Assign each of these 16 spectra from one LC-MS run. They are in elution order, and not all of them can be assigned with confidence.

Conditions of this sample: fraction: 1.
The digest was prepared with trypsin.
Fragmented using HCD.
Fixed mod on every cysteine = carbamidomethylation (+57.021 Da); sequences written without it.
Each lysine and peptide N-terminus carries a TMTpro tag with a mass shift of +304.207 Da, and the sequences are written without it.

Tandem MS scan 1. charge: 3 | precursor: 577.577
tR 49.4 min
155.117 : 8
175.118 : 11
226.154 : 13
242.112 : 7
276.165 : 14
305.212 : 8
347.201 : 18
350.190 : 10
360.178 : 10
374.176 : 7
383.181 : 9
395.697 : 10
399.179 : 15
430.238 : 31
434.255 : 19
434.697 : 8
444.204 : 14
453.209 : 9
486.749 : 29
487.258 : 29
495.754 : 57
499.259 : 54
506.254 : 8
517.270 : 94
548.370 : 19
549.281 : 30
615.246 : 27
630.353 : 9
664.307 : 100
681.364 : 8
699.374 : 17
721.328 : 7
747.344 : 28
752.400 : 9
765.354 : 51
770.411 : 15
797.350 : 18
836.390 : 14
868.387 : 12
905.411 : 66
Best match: EDDTAS(+79.97)IST(+79.97)ATR
Conf.: probable, 90%
Other possibilities: EDDTAS(+79.97)IS(+79.97)TATR, unlikely, 5%
The peaks do not settle the modification site.
Chemical formula: C57[13C]7H110N16[15N]2O33P2
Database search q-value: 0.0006
Neutral mass: 1729.709 Da
Residues the ladder does not order: S6-I7, S8-T9
Fragment ions, assuming the first: 175.118 y1, 276.165 y2, 305.212 cleaved tag, 347.201 y3, 399.179 y7-H3PO4(2+), 430.238 y4-H3PO4, 434.255 b1, 434.697 y8-H3PO4(2+), 517.270 y5-H3PO4, 549.281 b2, 615.246 y5, 630.353 y6-H3PO4, 664.307 b3, 747.344 b4-H2O, 765.354 b4, 797.350 y7-H3PO4, 836.390 b5, 868.387 y8-H3PO4, 905.411 b6-H3PO4

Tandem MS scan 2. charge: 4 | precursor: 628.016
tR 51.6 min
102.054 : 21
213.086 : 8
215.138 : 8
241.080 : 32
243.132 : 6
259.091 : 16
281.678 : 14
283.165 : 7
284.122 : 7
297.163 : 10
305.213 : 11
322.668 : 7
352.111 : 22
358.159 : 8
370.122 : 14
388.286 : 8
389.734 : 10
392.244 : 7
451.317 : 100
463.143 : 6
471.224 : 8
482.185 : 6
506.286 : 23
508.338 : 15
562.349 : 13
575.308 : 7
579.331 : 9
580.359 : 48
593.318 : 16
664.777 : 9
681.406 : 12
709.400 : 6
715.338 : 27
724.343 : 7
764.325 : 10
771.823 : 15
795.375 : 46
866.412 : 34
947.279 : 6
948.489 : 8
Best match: SNSSDAPGEES(+79.97)S(+79.97)SETEK
Conf.: unlikely, 35%
Other possibilities: SNSSDAPGEESS(+79.97)S(+79.97)ETEK, unlikely, 30%; SNSSDAPGEES(+79.97)SS(+79.97)ETEK, unlikely, 30%
The peaks do not settle the modification site.
Neutral mass: 2508.035 Da
Fragment ions, assuming the first: 102.054 immonium E, 241.080 EE-H2O internal, 259.091 EE internal, 281.678 y2-H2O(2+), 284.122 DAP internal, 305.213 cleaved tag, 392.244 b1, 451.317 y1, 506.286 b2, 562.349 y2-H2O, 575.308 b3-H2O, 580.359 y2, 593.318 b3, 681.406 y3, 795.375 b5, 866.412 b6

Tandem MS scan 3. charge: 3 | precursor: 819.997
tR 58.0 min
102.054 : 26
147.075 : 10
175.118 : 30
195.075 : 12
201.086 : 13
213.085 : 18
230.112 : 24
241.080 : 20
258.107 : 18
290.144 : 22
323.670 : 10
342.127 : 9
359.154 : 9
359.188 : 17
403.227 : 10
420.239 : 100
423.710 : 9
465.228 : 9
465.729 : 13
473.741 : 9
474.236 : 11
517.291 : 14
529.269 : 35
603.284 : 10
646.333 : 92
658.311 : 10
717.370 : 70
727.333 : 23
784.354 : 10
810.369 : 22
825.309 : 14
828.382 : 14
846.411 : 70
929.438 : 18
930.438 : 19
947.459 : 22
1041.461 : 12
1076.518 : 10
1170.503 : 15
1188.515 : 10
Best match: DPEAETQEETTS(+79.97)EGS(+79.97)IDR
Conf.: probable, 85%
Other possibilities: DPEAETQEET(+79.97)TSEGS(+79.97)IDR, unlikely, 5%
The peaks do not settle the modification site.
Chemical formula: C86[13C]7H151N23[15N]2O48P2
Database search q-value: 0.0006
Neutral mass: 2456.969 Da
Residues the ladder does not order: Q7-S15
Fragment ions, assuming the first: 102.054 immonium E, 175.118 y1, 201.086 EA internal, 230.112 TQ internal, 258.107 QE internal, 290.144 y2, 359.154 ETQ internal, 403.227 y3, 420.239 b1, 517.291 b2, 529.269 y5-H3PO4, 646.333 b3, 658.311 y6-H3PO4, 717.370 b4, 825.309 y7-H3PO4, 846.411 b5, 947.459 b6

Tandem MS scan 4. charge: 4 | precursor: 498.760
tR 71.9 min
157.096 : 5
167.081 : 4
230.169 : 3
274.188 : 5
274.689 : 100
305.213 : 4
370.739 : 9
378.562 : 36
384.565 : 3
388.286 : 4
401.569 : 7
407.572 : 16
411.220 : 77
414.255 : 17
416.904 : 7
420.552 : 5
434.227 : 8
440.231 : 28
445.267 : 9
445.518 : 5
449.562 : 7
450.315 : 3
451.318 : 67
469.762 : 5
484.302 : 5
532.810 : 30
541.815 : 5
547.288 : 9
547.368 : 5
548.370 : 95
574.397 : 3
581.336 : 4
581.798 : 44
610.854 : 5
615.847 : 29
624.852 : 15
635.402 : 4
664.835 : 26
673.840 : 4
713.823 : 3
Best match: RLPS(+79.97)SPAS(+79.97)PSPK
Conf.: possible, 55%
Other possibilities: RLPSS(+79.97)PAS(+79.97)PSPK, unlikely, 35%
The peaks do not settle the modification site.
Neutral mass: 1991.011 Da
Fragment ions, assuming the first: 274.689 y2(2+), 305.213 cleaved tag, 370.739 b4-H3PO4(2+), 414.255 b5-H3PO4(2+), 451.318 y1, 547.288 b7(2+), 548.370 y2, 574.397 b2, 581.798 b8-H3PO4(2+), 635.402 y3, 673.840 b10-H3PO4(2+), 713.823 b10-H2O(2+)

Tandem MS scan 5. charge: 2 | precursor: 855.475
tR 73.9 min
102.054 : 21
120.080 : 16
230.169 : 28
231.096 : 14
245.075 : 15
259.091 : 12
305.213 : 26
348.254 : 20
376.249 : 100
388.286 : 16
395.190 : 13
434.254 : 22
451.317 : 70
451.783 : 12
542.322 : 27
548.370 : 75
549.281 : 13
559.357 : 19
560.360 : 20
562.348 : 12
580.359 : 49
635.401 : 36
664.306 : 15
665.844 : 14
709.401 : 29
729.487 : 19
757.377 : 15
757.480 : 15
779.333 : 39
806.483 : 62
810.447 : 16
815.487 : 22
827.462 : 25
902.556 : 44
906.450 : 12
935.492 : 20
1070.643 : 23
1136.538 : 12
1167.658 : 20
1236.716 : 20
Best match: APS(+79.97)PAPAVSPK
Conf.: confident, 99%
Chemical formula: C62[13C]14H127N14[15N]4O23P
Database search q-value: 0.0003
Neutral mass: 1708.935 Da
Residues the ladder does not order: P2-S3, P4-A5, P6-V8
Fragment ions: 305.213 cleaved tag, 348.254 a1, 376.249 b1, 451.317 y1, 451.783 y6(2+), 542.322 b3-H3PO4, 548.370 y2, 635.401 y3, 806.483 p-H3PO4(2+), 902.556 y6, 1070.643 y8, 1236.716 y10-H3PO4

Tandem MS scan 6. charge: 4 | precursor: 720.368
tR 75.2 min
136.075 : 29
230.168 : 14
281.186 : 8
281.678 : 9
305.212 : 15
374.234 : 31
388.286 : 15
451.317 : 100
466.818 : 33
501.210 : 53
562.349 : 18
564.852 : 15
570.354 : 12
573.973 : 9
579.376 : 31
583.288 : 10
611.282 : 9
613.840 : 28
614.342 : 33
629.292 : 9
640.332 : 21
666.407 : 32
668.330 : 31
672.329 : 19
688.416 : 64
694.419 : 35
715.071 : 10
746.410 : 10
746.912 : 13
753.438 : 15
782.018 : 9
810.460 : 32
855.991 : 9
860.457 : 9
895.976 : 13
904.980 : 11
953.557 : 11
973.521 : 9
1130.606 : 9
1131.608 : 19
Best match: S(+79.97)PVGKS(+79.97)PPATGSAYGSSQK
Conf.: confident, 98%
Chemical formula: C101[13C]21H201N25[15N]6O43P2
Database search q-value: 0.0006
Neutral mass: 2877.443 Da
Residues the ladder does not order: S1-V3, G4-A13
Fragment ions: 136.075 immonium Y, 281.678 y2-NH3(2+), 305.212 cleaved tag, 451.317 y1, 562.349 y2-NH3, 570.354 b3-H3PO4, 579.376 y2, 613.840 b6-H3PO4(2+), 614.342 b6-H3PO4(2+) isotope, 640.332 a3, 666.407 y3, 668.330 b3, 746.410 b9-H3PO4(2+), 746.912 b9-H3PO4(2+) isotope, 753.438 y4, 810.460 y5, 973.521 y6

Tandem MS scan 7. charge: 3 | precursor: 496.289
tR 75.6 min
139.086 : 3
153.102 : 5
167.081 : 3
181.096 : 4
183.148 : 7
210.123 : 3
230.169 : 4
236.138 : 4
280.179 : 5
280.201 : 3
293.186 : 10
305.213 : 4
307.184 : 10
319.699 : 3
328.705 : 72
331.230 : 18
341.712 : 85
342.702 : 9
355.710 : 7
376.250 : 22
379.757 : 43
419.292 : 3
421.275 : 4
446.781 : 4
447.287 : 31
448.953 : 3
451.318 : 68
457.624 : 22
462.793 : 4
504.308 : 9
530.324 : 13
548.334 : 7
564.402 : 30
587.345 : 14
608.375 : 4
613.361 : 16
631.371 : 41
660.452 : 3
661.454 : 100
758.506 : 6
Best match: AATT(+79.97)PPIK
Conf.: confident, 99%
Chemical formula: C52[13C]14H114N11[15N]4O20P
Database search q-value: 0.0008
Neutral mass: 1485.845 Da
Residues the ladder does not order: none
Fragment ions: 305.213 cleaved tag, 331.230 y3(2+), 376.250 b1, 379.757 y4(2+), 419.292 a2, 421.275 y5-H3PO4(2+), 447.287 b2, 451.318 y1, 530.324 b3-H2O, 548.334 b3, 564.402 y2, 631.371 b4-H3PO4, 661.454 y3, 758.506 y4

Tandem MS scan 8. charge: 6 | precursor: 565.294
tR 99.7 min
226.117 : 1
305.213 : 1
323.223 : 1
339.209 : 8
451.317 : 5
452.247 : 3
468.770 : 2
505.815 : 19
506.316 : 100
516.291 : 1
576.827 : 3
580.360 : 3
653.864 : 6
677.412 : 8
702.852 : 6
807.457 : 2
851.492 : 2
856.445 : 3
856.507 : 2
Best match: M(+15.99)PALRPPS(+79.97)PGPPLPQASQEEGTAPEK
Conf.: likely, 80%
Neutral mass: 3385.720 Da
Fragment ions: 305.213 cleaved tag, 339.209 y3(2+), 451.317 y1, 452.247 b1, 576.827 b8-H3PO4(2+), 580.360 y2, 653.864 b10-H3PO4(2+), 677.412 y3, 702.852 b10(2+), 807.457 b13-H3PO4(2+), 856.445 b13(2+)

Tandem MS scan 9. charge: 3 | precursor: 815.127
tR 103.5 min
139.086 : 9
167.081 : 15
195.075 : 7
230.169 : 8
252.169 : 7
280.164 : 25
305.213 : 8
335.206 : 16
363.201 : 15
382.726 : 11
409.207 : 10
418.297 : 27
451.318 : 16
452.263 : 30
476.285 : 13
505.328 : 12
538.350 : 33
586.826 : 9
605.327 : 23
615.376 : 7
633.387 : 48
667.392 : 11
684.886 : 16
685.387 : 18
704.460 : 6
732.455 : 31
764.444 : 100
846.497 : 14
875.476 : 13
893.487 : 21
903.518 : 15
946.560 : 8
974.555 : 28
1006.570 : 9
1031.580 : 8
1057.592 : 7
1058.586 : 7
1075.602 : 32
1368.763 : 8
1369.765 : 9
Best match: LSQVNGATPVS(-18.01)PIEPESK
Conf.: probable, 85%
Chemical formula: C96[13C]14H181N23[15N]4O34
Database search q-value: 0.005
Neutral mass: 2442.359 Da
Residues the ladder does not order: P9-V10, S11-P12
Fragment ions: 139.086 S(-18.01)P-CO internal, 167.081 S(-18.01)P internal, 280.164 S(-18.01)PI internal, 305.213 cleaved tag, 363.201 PVS(-18.01)P internal, 382.726 y4(2+), 409.207 S(-18.01)PIE internal, 418.297 b1, 451.318 y1, 476.285 PVS(-18.01)PI internal, 505.328 b2, 538.350 y2, 586.826 y8(2+), 605.327 PVS(-18.01)PIE internal, 615.376 b3-H2O, 633.387 b3, 667.392 y3, 684.886 y10(2+), 685.387 y10(2+) isotope, 704.460 a4, 732.455 b4, 764.444 y4, 846.497 b5, 875.476 y5-H2O, 893.487 y5, 903.518 b6, 946.560 a7, 974.555 b7, 1006.570 y6, 1057.592 b8-H2O, 1058.586 b8-H2O isotope, 1075.602 b8, 1368.763 y10, 1369.765 y10 isotope

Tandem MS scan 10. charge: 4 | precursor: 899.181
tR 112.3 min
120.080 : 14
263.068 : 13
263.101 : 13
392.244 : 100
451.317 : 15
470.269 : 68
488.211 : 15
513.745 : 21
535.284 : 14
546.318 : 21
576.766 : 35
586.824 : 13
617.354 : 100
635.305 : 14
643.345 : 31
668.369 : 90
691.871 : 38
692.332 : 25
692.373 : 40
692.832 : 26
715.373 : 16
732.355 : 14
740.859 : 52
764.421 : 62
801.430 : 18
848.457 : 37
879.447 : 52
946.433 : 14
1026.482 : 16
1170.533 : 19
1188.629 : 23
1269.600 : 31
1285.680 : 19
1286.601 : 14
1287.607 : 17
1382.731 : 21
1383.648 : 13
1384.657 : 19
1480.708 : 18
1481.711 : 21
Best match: SPGAFDM(+15.99)SGVGGSLAESVGSPPPAATPT(+79.97)PTPPTR
Conf.: probable, 90%
Chemical formula: C146[13C]7H243N38[15N]2O55PS
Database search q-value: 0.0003
Neutral mass: 3592.695 Da
Residues the ladder does not order: P2-G3, S8-G9, S13-S20, P23-T26, P27-T28, P29-T30, P31-R34
Fragment ions: 120.080 immonium F, 263.068 DM(+15.99) internal, 263.101 FD internal, 392.244 b1, 470.269 y4, 488.211 PGAFD internal, 535.284 PPPAAT internal, 546.318 b3, 617.354 b4, 643.345 y13-H3PO4(2+), 668.369 y6, 691.871 y14-H3PO4(2+), 692.332 y13(2+), 692.373 y14-H3PO4(2+) isotope, 692.832 y13(2+) isotope, 740.859 y14(2+), 764.421 b5, 848.457 y8-H3PO4, 879.447 b6, 946.433 y8, 1026.482 b7, 1170.533 b9, 1188.629 y12-H3PO4, 1269.600 b10, 1285.680 y13-H3PO4, 1286.601 y12, 1287.607 y12 isotope, 1382.731 y14-H3PO4, 1383.648 b12, 1384.657 b12 isotope, 1480.708 y14, 1481.711 y14 isotope

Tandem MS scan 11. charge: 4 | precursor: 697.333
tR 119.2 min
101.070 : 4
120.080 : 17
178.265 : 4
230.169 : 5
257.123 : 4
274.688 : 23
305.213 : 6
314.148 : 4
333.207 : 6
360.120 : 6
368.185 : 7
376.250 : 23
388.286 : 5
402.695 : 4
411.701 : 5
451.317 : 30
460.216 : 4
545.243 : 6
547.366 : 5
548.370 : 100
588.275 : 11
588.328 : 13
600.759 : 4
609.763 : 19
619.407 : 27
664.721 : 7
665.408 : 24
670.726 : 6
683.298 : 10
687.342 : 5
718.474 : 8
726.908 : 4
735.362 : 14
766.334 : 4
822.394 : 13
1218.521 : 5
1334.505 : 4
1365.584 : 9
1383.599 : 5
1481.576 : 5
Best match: APDM(+15.99)SSS(+79.97)EEFPSFGAQVAPK
Conf.: possible, 50%
Other possibilities: APDM(+15.99)SS(+79.97)SEEFPSFGAQVAPK, possible, 45%
The peaks do not settle the modification site.
Neutral mass: 2785.303 Da
Fragment ions, assuming the first: 101.070 immonium Q, 120.080 immonium F, 257.123 GAQ internal, 274.688 y2(2+), 305.213 cleaved tag, 360.120 PDM(+15.99) internal, 376.250 b1, 451.317 y1, 460.216 PSFGA internal, 548.370 y2, 588.275 PSFGAQ internal, 588.328 b3, 619.407 y3, 718.474 y4, 726.908 y11(2+), 735.362 b4, 822.394 b5, 1334.505 b9, 1383.599 b10-H3PO4, 1481.576 b10

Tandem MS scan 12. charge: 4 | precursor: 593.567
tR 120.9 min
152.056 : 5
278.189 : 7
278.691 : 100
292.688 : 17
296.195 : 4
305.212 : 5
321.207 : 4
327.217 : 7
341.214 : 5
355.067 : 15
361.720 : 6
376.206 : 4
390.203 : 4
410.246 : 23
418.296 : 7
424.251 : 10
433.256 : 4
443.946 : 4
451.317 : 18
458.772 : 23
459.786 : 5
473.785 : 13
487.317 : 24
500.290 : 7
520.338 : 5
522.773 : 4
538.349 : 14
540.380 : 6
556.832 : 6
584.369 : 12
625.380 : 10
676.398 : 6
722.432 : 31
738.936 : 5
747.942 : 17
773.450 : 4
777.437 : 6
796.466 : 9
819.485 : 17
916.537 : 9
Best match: IS(+79.97)PPPSVVLT(+79.97)PPPSSK
Conf.: probable, 95%
Chemical formula: C90[13C]14H175N19[15N]4O34P2
Neutral mass: 2370.239 Da
Residues the ladder does not order: S2-T10
Fragment ions: 305.212 cleaved tag, 361.720 y4(2+), 410.246 y5(2+), 418.296 b1, 451.317 y1, 458.772 y6(2+), 487.317 b2-H3PO4, 500.290 y7-H3PO4(2+), 520.338 y2-H2O, 538.349 y2, 556.832 y8-H3PO4(2+), 584.369 b3-H3PO4, 625.380 y3, 722.432 y4, 747.942 y12-H3PO4(2+), 796.466 y13-H3PO4(2+), 819.485 y5, 916.537 y6

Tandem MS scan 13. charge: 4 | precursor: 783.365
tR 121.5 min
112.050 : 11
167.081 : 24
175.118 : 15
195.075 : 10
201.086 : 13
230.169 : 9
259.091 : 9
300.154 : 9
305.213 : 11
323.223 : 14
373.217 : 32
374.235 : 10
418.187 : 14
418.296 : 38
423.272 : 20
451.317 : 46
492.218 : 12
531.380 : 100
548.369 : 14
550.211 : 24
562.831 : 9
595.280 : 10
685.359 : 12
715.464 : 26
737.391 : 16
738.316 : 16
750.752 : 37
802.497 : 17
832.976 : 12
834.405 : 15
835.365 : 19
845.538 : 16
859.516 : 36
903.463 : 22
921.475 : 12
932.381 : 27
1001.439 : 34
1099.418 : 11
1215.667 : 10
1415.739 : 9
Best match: LLPSSGPCVAEVSTAEEPS(+79.97)PPST(+79.97)PTR
Conf.: likely, 70%
Other possibilities: LLPSSGPCVAEVSTAEEPS(+79.97)PPS(+79.97)TPTR, unlikely, 20%
The peaks do not settle the modification site.
Neutral mass: 3129.431 Da
Fragment ions, assuming the first: 175.118 y1, 201.086 AE internal, 259.091 EE internal, 300.154 VAE internal, 305.213 cleaved tag, 373.217 y3, 418.187 y7(2+), 418.296 b1, 531.380 b2, 550.211 y9(2+), 715.464 b4, 737.391 y7-H3PO4, 738.316 y6, 802.497 b5, 835.365 y7, 859.516 b6, 1001.439 y9-H3PO4, 1099.418 y9, 1215.667 b9, 1415.739 b11

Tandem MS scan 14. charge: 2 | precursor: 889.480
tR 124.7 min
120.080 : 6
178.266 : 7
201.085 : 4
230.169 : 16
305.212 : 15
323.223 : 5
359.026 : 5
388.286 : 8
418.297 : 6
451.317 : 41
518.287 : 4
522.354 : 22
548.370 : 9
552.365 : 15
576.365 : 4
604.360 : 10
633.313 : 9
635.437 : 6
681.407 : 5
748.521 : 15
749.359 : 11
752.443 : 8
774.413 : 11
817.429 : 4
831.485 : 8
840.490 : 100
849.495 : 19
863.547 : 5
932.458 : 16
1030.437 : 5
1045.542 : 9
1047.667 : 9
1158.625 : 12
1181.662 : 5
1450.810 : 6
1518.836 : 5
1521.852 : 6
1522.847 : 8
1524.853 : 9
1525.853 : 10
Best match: SGS(+79.97)DALDLIAK
Conf.: possible, 60%
Other possibilities: S(+79.97)GSDALDLIAK, unlikely, 35%
The peaks do not settle the modification site.
Neutral mass: 1776.945 Da
Fragment ions, assuming the first: 305.212 cleaved tag, 451.317 y1, 518.287 b3-H3PO4, 522.354 y2, 633.313 b4-H3PO4, 635.437 y3, 748.521 y4, 817.429 b6-H3PO4, 840.490 p-H3PO4(2+), 863.547 y5, 932.458 b7-H3PO4, 1030.437 b7, 1045.542 b8-H3PO4, 1047.667 y7, 1158.625 b9-H3PO4

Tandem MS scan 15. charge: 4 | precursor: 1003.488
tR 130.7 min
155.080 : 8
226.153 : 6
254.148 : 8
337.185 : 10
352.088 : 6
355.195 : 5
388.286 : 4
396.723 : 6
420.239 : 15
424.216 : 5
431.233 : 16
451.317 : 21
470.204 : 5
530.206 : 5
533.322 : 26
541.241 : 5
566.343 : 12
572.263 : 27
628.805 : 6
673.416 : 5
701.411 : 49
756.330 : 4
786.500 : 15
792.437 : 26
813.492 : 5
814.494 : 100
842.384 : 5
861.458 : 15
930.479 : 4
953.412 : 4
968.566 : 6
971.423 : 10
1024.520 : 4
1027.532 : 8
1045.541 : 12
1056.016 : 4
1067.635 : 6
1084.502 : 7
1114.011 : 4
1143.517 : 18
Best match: DLPAIPGVTSPTSDEPPM(+15.99)QASQSQLPSS(+79.97)PEDK
Conf.: probable, 90%
Chemical formula: C156[13C]14H275N38[15N]4O64PS
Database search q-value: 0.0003
Neutral mass: 4009.923 Da
Residues the ladder does not order: P3-A4, P6-G7, T9-E15, P16-Q24, P26-S28, P29-E30
Fragment ions: 155.080 PG internal, 254.148 PGV internal, 352.088 PSS(+79.97) internal, 355.195 PGVT internal, 396.723 y4(2+), 420.239 b1, 431.233 y5-H3PO4(2+), 451.317 y1, 470.204 PPM(+15.99)Q internal, 530.206 PTSDE internal, 533.322 b2, 541.241 PPM(+15.99)QA internal, 566.343 y2, 572.263 y7(2+), 628.805 y8(2+), 673.416 a4, 701.411 b4, 786.500 a5, 792.437 y4, 814.494 b5, 861.458 y5-H3PO4, 968.566 b7, 1045.541 y7-H3PO4, 1067.635 b8, 1114.011 y17(2+), 1143.517 y7

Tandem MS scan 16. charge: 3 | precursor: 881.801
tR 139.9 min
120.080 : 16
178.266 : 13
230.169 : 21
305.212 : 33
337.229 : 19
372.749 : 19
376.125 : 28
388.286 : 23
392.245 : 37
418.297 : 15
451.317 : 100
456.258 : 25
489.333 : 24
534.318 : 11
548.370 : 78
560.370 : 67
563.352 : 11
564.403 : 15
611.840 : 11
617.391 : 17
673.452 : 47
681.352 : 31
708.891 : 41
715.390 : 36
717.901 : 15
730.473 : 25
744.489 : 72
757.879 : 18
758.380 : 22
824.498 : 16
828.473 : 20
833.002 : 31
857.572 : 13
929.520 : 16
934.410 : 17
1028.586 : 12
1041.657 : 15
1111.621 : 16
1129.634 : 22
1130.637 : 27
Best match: SPPEITVTPPT(+79.97)PTLLS(+79.97)PK
Conf.: confident, 98%
Chemical formula: C102[13C]14H195N21[15N]4O39P2
Neutral mass: 2642.381 Da
Residues the ladder does not order: P2-E4, P9-S16
Fragment ions: 305.212 cleaved tag, 376.125 PPT(+79.97) internal, 392.245 b1, 451.317 y1, 548.370 y2, 611.840 y8-H3PO4(2+), 617.391 y3-H3PO4, 708.891 y10-H3PO4(2+), 715.390 b4, 730.473 y4-H3PO4, 757.879 y10(2+), 758.380 y10(2+) isotope, 828.473 b5, 929.520 b6, 1028.586 b7, 1041.657 y7-H3PO4, 1111.621 b8-H2O, 1129.634 b8, 1130.637 b8 isotope